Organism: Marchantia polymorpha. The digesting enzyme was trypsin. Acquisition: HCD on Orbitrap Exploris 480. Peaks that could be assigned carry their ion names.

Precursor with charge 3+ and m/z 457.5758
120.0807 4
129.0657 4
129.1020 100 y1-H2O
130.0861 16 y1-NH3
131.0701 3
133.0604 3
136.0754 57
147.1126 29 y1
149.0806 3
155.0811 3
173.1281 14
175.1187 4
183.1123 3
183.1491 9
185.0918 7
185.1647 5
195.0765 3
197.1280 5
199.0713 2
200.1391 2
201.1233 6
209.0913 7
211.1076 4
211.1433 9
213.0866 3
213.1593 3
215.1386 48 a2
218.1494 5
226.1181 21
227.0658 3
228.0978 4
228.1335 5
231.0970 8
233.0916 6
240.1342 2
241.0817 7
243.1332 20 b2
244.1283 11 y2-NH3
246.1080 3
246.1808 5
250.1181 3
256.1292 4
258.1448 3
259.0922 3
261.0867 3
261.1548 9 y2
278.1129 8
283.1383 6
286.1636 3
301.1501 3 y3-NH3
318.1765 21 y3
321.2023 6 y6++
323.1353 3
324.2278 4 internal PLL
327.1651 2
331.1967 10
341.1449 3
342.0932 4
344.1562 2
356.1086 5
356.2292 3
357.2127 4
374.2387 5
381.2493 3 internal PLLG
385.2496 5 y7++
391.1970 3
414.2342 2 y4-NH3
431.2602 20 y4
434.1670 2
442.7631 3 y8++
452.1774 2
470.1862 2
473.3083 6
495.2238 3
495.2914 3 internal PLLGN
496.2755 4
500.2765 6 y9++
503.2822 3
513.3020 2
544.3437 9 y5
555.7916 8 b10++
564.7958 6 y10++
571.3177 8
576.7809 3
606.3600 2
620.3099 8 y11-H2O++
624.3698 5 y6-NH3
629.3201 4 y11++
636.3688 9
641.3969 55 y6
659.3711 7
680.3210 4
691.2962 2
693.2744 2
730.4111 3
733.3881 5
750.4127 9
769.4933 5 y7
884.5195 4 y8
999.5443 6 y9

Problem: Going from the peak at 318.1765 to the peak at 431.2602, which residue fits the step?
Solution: Gap: 113.0837 | Match: leucine or isoleucine (L/I) | Residue mass: 113.0841

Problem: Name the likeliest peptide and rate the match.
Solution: LEEDDKPLLGNK
Confidence in the match: 99%

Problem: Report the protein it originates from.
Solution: Phospholipid/glycerol acyltransferase domain-containing protein (AXG93_517s1040, A0A176VJU8), residues 89 to 100 (other genes whose proteins hold it: 1).

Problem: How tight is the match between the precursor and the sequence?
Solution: Error in ppm: -2.4 (calculated m/z 457.5769).